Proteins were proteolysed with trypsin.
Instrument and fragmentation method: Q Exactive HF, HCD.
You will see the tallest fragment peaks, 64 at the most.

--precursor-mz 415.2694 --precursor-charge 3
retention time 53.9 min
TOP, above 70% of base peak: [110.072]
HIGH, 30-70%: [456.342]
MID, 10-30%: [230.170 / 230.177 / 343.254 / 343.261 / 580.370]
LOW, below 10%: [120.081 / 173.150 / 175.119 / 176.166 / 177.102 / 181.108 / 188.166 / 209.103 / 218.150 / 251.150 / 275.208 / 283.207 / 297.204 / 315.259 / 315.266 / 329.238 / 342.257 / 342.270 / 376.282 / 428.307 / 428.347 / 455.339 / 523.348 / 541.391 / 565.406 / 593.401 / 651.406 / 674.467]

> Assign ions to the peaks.
376.282 y(1), 523.348 y(2), 580.370 y(3), 651.406 y(4), 343.254 b(1), 456.342 b(2), 593.401 b(3), 297.204 b(3)^2, 315.259 a(1), 428.347 a(2), 565.406 a(3), 181.108 internal-HA-CO, 209.103 internal-HA, 251.150 internal-LH, 110.072 imm(H), 120.081 imm(F), 230.170 intact tag

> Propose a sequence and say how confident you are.
[+229.1629]-LLHAGFK[+229.1629] - 85%; alternatively [+229.1629]-ILHAGFK[+229.1629] - 15%

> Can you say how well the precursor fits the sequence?
The error is +0.8 ppm relative to the theoretical m/z of 415.2691.

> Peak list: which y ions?
y1, y2, y3 and y4.